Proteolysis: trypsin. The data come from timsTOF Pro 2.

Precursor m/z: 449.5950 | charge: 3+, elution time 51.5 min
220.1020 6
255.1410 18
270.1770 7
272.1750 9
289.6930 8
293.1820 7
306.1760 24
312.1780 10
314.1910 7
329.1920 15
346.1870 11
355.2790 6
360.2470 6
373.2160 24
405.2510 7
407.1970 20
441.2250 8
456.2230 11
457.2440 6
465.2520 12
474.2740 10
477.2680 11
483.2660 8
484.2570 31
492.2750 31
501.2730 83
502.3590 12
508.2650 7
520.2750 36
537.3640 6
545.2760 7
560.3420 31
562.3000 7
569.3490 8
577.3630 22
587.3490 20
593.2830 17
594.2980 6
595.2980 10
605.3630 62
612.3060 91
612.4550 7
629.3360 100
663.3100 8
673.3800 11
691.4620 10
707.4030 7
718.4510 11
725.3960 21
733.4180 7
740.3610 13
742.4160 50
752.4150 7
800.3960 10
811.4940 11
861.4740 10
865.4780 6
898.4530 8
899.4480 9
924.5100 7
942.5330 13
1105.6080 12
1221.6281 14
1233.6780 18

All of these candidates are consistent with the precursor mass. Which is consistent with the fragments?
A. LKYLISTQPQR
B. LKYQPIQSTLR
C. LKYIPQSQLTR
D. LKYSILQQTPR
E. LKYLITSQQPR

D fits best.

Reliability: very high
Interpreted peaks:
- 255.1410: y2-NH3
- 272.1750: y2
- 373.2160: y3
- 405.2510: b3
- 474.2740: b4-H2O
- 477.2680: internal YSIL
- 483.2660: y4-H2O
- 484.2570: y4-NH3
- 492.2750: b4
- 501.2730: y4
- 587.3490: b5-H2O
- 605.3630: b5
- 612.3060: y5-NH3
- 629.3360: y5
- 718.4510: b6
- 725.3960: y6-NH3
- 742.4160: y6
- 924.5100: y8-H2O
- 942.5330: y8
- 1105.6080: y9
- 1233.6780: y10